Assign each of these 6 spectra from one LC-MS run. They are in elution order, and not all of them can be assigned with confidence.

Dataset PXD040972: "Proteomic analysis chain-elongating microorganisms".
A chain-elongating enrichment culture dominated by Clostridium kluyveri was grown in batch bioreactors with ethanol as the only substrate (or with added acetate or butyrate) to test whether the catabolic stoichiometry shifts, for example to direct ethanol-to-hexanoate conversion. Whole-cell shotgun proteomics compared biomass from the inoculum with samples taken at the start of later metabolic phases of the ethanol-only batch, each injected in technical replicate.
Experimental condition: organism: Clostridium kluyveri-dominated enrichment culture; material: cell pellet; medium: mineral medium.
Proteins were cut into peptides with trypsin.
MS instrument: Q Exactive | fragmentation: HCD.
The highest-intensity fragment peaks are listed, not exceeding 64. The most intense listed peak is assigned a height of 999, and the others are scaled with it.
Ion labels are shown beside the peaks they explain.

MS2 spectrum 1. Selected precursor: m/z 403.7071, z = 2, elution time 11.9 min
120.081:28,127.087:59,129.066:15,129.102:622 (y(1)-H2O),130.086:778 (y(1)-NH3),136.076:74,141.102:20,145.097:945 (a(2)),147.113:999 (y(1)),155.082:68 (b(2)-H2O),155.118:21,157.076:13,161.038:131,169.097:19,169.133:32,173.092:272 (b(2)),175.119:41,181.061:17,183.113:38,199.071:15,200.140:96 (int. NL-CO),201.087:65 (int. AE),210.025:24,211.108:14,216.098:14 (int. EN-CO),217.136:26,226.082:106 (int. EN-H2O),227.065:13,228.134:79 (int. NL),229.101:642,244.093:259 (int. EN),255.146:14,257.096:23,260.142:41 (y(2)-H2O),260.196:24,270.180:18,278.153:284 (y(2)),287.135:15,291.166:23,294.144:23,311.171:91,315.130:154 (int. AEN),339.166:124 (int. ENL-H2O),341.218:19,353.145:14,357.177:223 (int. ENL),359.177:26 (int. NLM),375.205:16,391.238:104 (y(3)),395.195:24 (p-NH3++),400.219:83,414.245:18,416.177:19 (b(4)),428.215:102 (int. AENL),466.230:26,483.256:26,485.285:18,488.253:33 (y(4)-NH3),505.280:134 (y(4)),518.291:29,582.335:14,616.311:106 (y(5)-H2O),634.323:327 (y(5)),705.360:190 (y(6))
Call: TAENLMK
ID confidence: 0.99
Precursor mass error: -0.9 ppm
Intensity explained: 78%
Order not shown by the fragments: none

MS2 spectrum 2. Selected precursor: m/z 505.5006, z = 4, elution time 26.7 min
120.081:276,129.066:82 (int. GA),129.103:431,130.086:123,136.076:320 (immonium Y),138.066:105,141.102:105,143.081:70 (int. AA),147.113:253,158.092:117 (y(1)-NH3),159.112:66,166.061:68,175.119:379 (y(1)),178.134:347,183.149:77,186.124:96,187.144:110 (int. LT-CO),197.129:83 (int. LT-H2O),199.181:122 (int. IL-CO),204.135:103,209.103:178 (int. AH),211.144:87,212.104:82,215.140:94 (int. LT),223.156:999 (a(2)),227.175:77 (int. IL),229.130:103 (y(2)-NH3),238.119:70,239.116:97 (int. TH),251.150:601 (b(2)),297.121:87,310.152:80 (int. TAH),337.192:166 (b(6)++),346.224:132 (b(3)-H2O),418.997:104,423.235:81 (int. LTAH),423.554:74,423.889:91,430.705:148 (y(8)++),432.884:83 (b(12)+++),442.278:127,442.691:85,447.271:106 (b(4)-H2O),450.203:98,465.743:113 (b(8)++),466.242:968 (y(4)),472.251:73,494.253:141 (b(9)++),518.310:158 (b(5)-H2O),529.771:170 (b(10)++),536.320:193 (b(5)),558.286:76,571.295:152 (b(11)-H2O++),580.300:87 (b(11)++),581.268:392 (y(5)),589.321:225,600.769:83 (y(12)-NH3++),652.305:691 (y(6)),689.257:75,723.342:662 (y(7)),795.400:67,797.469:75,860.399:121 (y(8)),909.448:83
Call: HILTAHEQGATHAADGYAR
ID confidence: 0.99
Precursor mass error: +0.7 ppm
Intensity explained: 69%
Order not shown by the fragments: H1-I2, L3-A5, E7-Q8, G16-A18

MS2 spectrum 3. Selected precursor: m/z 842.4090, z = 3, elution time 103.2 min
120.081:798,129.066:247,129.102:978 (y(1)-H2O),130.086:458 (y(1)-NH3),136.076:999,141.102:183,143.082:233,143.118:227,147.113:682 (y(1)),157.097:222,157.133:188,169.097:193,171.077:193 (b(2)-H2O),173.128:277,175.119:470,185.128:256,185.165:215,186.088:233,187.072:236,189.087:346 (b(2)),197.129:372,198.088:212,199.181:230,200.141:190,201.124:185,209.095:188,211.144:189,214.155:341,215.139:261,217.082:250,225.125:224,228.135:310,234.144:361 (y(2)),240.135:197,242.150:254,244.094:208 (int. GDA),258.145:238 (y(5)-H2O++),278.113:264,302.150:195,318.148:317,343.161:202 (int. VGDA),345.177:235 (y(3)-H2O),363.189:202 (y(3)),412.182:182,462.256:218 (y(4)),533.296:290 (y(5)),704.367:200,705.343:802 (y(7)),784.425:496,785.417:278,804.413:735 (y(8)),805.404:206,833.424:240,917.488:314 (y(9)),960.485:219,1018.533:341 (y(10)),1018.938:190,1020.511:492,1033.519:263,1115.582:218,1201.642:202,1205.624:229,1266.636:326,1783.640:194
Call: STMENLKDM[Oxidation]IDVNTIVGDAVESK
ID confidence: 0.80
Alternative assignments: STM[Oxidation]ENLKDMIDVNTIVGDAVESK (0.10)
Positional isomers that this scan does not fully resolve.

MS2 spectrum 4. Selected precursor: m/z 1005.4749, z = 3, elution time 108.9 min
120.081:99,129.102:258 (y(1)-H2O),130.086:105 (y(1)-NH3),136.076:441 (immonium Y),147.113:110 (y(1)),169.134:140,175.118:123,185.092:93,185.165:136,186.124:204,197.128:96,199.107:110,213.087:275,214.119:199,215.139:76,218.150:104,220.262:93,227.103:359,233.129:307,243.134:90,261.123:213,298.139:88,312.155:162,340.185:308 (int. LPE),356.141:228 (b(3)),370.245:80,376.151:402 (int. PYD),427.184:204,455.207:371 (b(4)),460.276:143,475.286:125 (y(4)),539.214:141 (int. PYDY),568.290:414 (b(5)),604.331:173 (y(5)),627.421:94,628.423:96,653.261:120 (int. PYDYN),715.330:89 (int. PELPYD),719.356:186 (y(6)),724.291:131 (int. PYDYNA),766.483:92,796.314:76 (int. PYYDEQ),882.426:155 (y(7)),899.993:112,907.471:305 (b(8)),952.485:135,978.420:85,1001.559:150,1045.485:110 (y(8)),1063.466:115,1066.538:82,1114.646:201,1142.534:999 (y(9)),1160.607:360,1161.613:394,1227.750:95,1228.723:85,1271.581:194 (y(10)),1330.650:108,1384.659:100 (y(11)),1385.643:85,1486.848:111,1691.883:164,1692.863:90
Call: MSHVLPELPYDYNALEPYYDEQTVK
ID confidence: 0.99
Precursor mass error: -0.9 ppm
Intensity explained: 48%
Order not shown by the fragments: M1-H3, P6-L8, P9-A14, Q22-V24

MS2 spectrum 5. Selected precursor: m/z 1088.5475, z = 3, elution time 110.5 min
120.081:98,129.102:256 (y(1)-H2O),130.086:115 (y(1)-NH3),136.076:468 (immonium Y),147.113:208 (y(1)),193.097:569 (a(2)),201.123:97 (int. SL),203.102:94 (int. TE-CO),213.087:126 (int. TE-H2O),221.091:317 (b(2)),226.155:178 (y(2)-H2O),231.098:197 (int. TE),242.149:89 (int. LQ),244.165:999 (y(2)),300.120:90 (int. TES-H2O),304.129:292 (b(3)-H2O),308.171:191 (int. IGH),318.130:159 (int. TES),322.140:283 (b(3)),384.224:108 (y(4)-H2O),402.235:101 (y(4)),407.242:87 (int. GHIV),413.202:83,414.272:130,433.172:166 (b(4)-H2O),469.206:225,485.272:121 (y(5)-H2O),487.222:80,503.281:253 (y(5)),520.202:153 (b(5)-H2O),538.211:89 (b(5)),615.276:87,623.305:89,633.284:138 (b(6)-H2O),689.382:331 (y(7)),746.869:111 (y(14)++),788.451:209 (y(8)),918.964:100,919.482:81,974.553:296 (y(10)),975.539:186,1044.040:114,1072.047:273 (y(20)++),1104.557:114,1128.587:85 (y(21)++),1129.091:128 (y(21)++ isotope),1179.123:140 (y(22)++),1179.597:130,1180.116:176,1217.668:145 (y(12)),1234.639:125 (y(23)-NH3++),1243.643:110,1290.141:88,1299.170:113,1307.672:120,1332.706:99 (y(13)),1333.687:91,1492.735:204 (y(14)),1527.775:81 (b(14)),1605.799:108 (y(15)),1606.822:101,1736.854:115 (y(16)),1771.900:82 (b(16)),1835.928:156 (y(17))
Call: GYTESLQQTIGHIVMIC[Carbamidomethyl]DKDSVVSVTGTPK
ID confidence: 0.99
Precursor mass error: -0.2 ppm
Intensity explained: 79%
Order not shown by the fragments: G1-Y2, E4-S5, L6-Q8, G11-I13, K19-D20, S21-V22, S24-V25, G27-T28

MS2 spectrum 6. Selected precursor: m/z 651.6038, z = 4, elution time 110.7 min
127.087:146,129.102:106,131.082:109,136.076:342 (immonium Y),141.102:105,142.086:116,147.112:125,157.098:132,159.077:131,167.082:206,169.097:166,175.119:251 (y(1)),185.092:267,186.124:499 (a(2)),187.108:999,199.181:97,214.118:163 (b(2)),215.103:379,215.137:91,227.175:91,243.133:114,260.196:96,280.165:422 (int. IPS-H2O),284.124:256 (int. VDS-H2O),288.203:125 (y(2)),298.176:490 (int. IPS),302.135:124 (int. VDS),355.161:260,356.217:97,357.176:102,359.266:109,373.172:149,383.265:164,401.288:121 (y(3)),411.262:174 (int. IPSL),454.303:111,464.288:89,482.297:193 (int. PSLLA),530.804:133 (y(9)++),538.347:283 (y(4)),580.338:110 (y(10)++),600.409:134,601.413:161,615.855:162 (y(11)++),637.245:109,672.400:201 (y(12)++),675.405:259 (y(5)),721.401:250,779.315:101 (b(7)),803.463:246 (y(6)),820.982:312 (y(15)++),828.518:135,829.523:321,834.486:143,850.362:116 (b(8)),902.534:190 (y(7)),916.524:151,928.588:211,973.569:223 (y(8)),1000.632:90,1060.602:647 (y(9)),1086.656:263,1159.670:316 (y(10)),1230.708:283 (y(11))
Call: NVDSYEAAIPSLLAVSAVQHHLIR
ID confidence: 0.99
Precursor mass error: -0.2 ppm
Intensity explained: 51%
Order not shown by the fragments: N1-V2, D3-A7, P10-L12